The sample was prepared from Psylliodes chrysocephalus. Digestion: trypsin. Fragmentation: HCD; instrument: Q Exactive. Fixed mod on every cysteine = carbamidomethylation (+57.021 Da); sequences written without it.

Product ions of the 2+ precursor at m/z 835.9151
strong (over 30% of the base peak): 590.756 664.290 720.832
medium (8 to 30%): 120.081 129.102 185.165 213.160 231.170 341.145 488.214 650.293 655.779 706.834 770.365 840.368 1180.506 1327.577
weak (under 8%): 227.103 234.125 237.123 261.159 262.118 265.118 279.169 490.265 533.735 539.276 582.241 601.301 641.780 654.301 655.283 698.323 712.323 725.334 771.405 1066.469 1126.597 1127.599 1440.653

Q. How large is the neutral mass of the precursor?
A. The calculation (m/z − 1.00728) × 2 returns 1669.816 Da.

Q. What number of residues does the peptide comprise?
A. The peptide is 14 residues long.

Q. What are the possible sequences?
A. KCIHDADPENFIVL (prob. 0.99)

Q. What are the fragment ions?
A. [(120.081, "Imm-F"), (213.160, "y2-H2O"), (227.103, "int. PE"), (231.170, "y2"), (234.125, "int. NF-CO"), (261.159, "int. FI"), (262.118, "int. NF"), (341.145, "int. PEN"), (488.214, "int. PENF"), (533.735, "b9^2"), (539.276, "b4"), (582.241, "b10-NH3^2"), (590.756, "b10^2"), (601.301, "int. PENFI"), (654.301, "b5"), (655.283, "b11-H2O^2"), (655.779, "b11-NH3^2"), (664.290, "b11^2"), (712.323, "b12-NH3^2"), (720.832, "b12^2"), (725.334, "b6"), (770.365, "b13^2"), (840.368, "b7"), (1066.469, "b9"), (1180.506, "b10"), (1327.577, "b11"), (1440.653, "b12")]

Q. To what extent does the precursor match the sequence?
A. Compared with the calculated m/z (835.9140), the error amounts to +1.3 ppm.

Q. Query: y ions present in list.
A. y2.